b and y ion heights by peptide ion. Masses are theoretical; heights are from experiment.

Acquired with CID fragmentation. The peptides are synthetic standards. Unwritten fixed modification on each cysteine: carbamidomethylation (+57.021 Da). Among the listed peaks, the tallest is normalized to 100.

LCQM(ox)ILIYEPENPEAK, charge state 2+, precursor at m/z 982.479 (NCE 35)
402.181 | 1.0 "b3"; 444.245 | 11.0 "y4"; 457.217 | 1.0 "y8(2+)"; 549.216 | 7.0 "b4"; 558.288 | 6.0 "y5"; 662.300 | 14.0 "b5"
775.384 | 27.0 "b6"; 784.384 | 84.0 "y7"; 845.921 | 11.0 "y14(2+)"; 888.468 | 50.0 "b7"; 913.426 | 51.0 "y8"; 925.937 | 3.0 "y15(2+)"
1051.531 | 29.0 "b8"; 1076.490 | 100.0 "y9"; 1180.574 | 41.0 "b9"; 1189.573 | 48.0 "y10"; 1302.658 | 38.0 "y11"; 1406.669 | 3.0 "b11"
1415.742 | 7.0 "y12"; 1520.712 | 11.0 "b12"; 1562.777 | 2.0 "y13"; 1690.836 | 2.0 "y14"; 1746.808 | 2.0 "b14"; 1817.845 | 3.0 "b15"

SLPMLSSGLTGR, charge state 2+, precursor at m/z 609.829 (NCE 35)
333.188 | 2.0 "y3"; 446.272 | 1.0 "y4"; 503.294 | 4.0 "y5"; 509.771 | 100.0 "y10(2+)"; 542.301 | 4.0 "b5"; 590.326 | 3.0 "y6"
629.333 | 1.0 "b6"; 677.358 | 7.0 "y7"; 716.365 | 2.0 "b7"; 790.442 | 2.0 "y8"; 886.470 | 2.0 "b9"; 987.518 | 1.0 "b10"
1018.535 | 5.0 "y10"

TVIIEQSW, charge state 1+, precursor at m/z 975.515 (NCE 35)
292.129 | 3.0 "y2"; 314.207 | 7.0 "b3"; 420.188 | 11.0 "y3"; 427.292 | 11.0 "b4"; 549.230 | 12.0 "y4"; 556.334 | 24.0 "b5"
662.314 | 25.0 "y5"; 684.393 | 40.0 "b6"; 771.425 | 100.0 "b7"; 775.398 | 22.0 "y6"

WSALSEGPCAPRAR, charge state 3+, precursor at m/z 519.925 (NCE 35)
201.632 | 1.0 "y3(2+)"; 246.156 | 3.0 "y2"; 274.119 | 10.0 "b2"; 285.677 | 2.0 "y5(2+)"; 345.156 | 6.0 "b3"; 442.730 | 86.0 "y8(2+)"
458.240 | 9.0 "b4"; 499.310 | 3.0 "y4"; 507.251 | 39.0 "y9(2+)"; 545.272 | 2.0 "b5"; 550.767 | 81.0 "y10(2+)"; 607.309 | 30.0 "y11(2+)"
642.828 | 100.0 "y12(2+)"; 656.809 | 3.0 "b12(2+)"; 674.314 | 3.0 "b6"; 686.344 | 36.0 "y13(2+)"; 692.327 | 2.0 "b13(2+)"

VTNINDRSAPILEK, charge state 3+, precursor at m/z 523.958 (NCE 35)
201.123 | 12.0 "b2"; 300.192 | 1.0 "y5(2+)"; 428.250 | 2.0 "b4"; 457.277 | 4.0 "y8(2+)"; 486.249 | 3.0 "b9(2+)"; 514.790 | 7.0 "y9(2+)"
571.812 | 8.0 "y10(2+)"; 599.376 | 6.0 "y5"; 628.354 | 14.0 "y11(2+)"; 657.320 | 3.0 "b6"; 685.375 | 100.0 "y12(2+)"; 735.899 | 56.0 "y13(2+)"
757.445 | 1.0 "y7"

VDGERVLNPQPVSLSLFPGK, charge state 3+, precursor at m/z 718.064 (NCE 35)
301.187 | 16.0 "y3"; 385.214 | 2.0 "b7(2+)"; 442.235 | 5.0 "b8(2+)"; 448.255 | 16.0 "y4"; 490.762 | 4.0 "b9(2+)"; 522.808 | 46.0 "y10(2+)"
554.791 | 100.0 "b10(2+)"; 561.340 | 4.0 "y5"; 603.317 | 7.0 "b11(2+)"; 635.364 | 43.0 "y12(2+)"; 648.372 | 11.0 "y6"; 652.852 | 15.0 "b12(2+)"
656.336 | 5.0 "b6"; 692.385 | 19.0 "y13(2+)"; 696.367 | 15.0 "b13(2+)"; 752.910 | 6.0 "b14(2+)"; 761.456 | 6.0 "y7"; 769.420 | 20.0 "b7"
796.426 | 8.0 "b15(2+)"; 798.461 | 1.0 "y15(2+)"; 848.488 | 15.0 "y8"; 852.968 | 3.0 "b16(2+)"; 883.463 | 51.0 "b8"; 926.502 | 21.0 "b17(2+)"
941.033 | 2.0 "y17(2+)"; 947.556 | 5.0 "y9"; 969.544 | 8.0 "y18(2+)"; 975.028 | 2.0 "b18(2+)"; 1003.539 | 4.0 "b19(2+)"; 1027.057 | 4.0 "y19(2+)"
1044.609 | 82.0 "y10"; 1108.575 | 19.0 "b10"; 1172.667 | 2.0 "y11"; 1269.720 | 1.0 "y12"

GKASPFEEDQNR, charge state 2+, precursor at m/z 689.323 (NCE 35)
257.161 | 4.0 "b3"; 289.162 | 1.0 "y2"; 344.193 | 12.0 "b4"; 417.220 | 22.0 "y3"; 517.731 | 17.0 "y8(2+)"; 532.247 | 10.0 "y4"
561.247 | 8.0 "y9(2+)"; 588.314 | 4.0 "b6"; 661.290 | 20.0 "y5"; 717.357 | 4.0 "b7"; 790.333 | 12.0 "y6"; 846.399 | 4.0 "b8"
937.401 | 10.0 "y7"; 961.426 | 19.0 "b9"; 1034.454 | 100.0 "y8"; 1089.485 | 1.0 "b10"; 1121.486 | 34.0 "y9"; 1192.523 | 33.0 "y10"
1203.528 | 2.0 "b11"

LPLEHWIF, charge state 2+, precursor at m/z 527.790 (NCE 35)
166.086 | 12.3 "y1"; 211.144 | 3.5 "b2"; 279.170 | 7.0 "y2"; 388.708 | 45.6 "b6(2+)"; 422.721 | 7.0 "y6(2+)"; 445.250 | 100.0 "b7(2+)"
453.271 | 1.8 "b4"; 465.250 | 3.5 "y3"; 471.248 | 52.6 "y7(2+)"; 590.330 | 15.8 "b5"; 602.309 | 1.8 "y4"; 731.351 | 1.8 "y5"
776.409 | 45.6 "b6"; 844.435 | 12.3 "y6"; 889.493 | 52.6 "b7"; 941.488 | 8.8 "y7"

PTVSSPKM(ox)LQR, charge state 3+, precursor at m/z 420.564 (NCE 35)
175.119 | 13.3 "y1"; 199.108 | 31.1 "b2"; 282.152 | 6.7 "y4(2+)"; 298.176 | 4.4 "b3"; 303.178 | 6.7 "y2"; 346.200 | 2.2 "y5(2+)"
349.198 | 17.8 "b7(2+)"; 385.208 | 13.3 "b4"; 394.726 | 24.4 "y6(2+)"; 416.262 | 2.2 "y3"; 438.242 | 13.3 "y7(2+)"; 472.240 | 4.4 "b5"
479.257 | 8.9 "b9(2+)"; 481.758 | 40.0 "y8(2+)"; 531.292 | 86.7 "y9(2+)"; 543.287 | 8.9 "b10(2+)"; 563.297 | 22.2 "y4"; 569.293 | 4.4 "b6"
581.816 | 100.0 "y10(2+)"; 697.388 | 4.4 "b7"; 788.445 | 4.4 "y6"

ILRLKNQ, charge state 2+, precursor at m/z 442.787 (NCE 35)
147.076 | 21.0 "y1"; 227.175 | 16.0 "b2"; 261.119 | 30.0 "y2"; 312.731 | 5.0 "b5(2+)"; 329.703 | 8.0 "y5(2+)"; 369.753 | 24.0 "b6(2+)"
383.277 | 23.0 "b3"; 386.245 | 61.0 "y6(2+)"; 389.214 | 13.0 "y3"; 496.361 | 11.0 "b4"; 502.298 | 12.0 "y4"; 624.456 | 100.0 "b5"
658.399 | 36.0 "y5"; 738.498 | 58.0 "b6"; 771.484 | 8.0 "y6"

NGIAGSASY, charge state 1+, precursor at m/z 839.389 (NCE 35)
269.113 | 6.0 "y2"; 285.156 | 10.0 "b3"; 340.150 | 2.0 "y3"; 356.193 | 24.0 "b4"; 413.214 | 4.0 "b5"; 427.182 | 6.0 "y4"
484.204 | 38.0 "y5"; 500.246 | 24.0 "b6"; 555.241 | 100.0 "y6"; 571.283 | 59.0 "b7"; 658.315 | 96.0 "b8"; 668.325 | 18.0 "y7"
725.346 | 17.0 "y8"

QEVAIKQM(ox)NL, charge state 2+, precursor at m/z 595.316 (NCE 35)
246.145 | 4.0 "y2"; 258.108 | 8.0 "b2"; 357.177 | 12.0 "b3"; 393.180 | 4.0 "y3"; 417.231 | 5.0 "y7(2+)"; 428.214 | 5.0 "b4"
466.765 | 7.0 "y8(2+)"; 521.239 | 14.0 "y4"; 529.769 | 9.0 "b9(2+)"; 531.287 | 2.0 "y9(2+)"; 541.298 | 19.0 "b5"; 649.334 | 100.0 "y5"
669.393 | 1.0 "b6"; 762.418 | 18.0 "y6"; 797.452 | 1.0 "b7"; 833.455 | 23.0 "y7"; 932.523 | 14.0 "y8"; 944.487 | 3.0 "b8"

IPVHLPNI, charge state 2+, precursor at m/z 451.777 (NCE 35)
132.102 | 2.0 "y1"; 211.144 | 4.0 "b2"; 246.145 | 6.0 "y2"; 280.681 | 1.0 "b5(2+)"; 310.213 | 2.0 "b3"; 329.208 | 5.0 "b6(2+)"
343.198 | 60.0 "y3"; 386.229 | 58.0 "b7(2+)"; 395.235 | 100.0 "y7(2+)"; 560.355 | 57.0 "b5"; 593.341 | 3.0 "y5"; 657.408 | 7.0 "b6"
692.409 | 12.0 "y6"; 771.451 | 32.0 "b7"; 789.462 | 30.0 "y7"

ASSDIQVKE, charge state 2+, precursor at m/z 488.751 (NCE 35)
148.060 | 22.4 "y1"; 159.076 | 15.5 "b2"; 246.108 | 1.7 "b3"; 276.155 | 96.5 "y2"; 361.135 | 10.3 "b4"; 375.224 | 31.0 "y3"
409.716 | 43.1 "y7(2+)"; 415.224 | 25.9 "b8(2+)"; 453.232 | 20.7 "y8(2+)"; 474.219 | 32.8 "b5"; 503.282 | 31.0 "y4"; 602.278 | 22.4 "b6"
616.366 | 17.2 "y5"; 701.346 | 100.0 "b7"; 731.393 | 17.2 "y6"; 818.425 | 68.9 "y7"; 829.441 | 62.1 "b8"; 905.457 | 3.4 "y8"